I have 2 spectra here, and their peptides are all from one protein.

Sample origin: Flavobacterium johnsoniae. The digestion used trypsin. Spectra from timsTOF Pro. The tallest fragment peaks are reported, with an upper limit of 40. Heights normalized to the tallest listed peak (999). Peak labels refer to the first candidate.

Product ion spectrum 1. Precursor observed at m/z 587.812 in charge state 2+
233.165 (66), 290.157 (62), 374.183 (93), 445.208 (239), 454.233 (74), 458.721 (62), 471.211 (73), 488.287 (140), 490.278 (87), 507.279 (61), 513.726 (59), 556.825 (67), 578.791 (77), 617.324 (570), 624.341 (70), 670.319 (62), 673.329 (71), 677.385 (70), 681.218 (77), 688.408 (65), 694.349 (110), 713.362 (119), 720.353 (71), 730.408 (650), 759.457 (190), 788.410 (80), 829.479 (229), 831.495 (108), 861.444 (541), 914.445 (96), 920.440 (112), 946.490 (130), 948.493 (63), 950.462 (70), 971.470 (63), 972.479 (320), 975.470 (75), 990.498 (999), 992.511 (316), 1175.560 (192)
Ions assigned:
488.287	y4
617.324	y5
730.408	y6
861.444	y7
990.498	y8
445.208	b4
972.479	y8-H2O
First choice: AIEMLENNLK (secure)

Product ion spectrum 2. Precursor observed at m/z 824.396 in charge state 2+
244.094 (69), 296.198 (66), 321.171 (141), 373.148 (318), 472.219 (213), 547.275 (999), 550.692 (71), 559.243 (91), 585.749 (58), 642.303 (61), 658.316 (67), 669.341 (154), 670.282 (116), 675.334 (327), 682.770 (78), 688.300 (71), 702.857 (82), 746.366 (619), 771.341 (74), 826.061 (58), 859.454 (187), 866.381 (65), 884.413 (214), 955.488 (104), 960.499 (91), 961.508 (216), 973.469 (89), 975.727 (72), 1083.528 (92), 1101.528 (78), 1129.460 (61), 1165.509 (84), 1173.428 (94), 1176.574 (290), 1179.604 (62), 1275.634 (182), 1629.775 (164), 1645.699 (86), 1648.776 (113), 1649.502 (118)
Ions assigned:
321.171	y3
547.275	y5
675.334	y6
746.366	y7
859.454	y8
960.499	y9
1176.574	y11
1275.634	y12
702.857	y13²⁺
373.148	b3
472.219	b4
559.243	b5
688.300	b6
973.469	b9
1101.528	b10
658.316	y6-NH3
670.282	b6-H2O
771.341	b7-H2O
884.413	b8-H2O
1083.528	b10-H2O
First choice: GWEVSETIAQPESSK (secure)

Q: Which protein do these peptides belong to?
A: Valine--tRNA ligase (valS, A0A1M5NIA2).

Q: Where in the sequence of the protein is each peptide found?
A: GWEVSETIAQPESSK (598-612), AIEMLENNLK (677-686).

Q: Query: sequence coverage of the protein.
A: The peptides cover 25 of the 877 residues, i.e. 3%.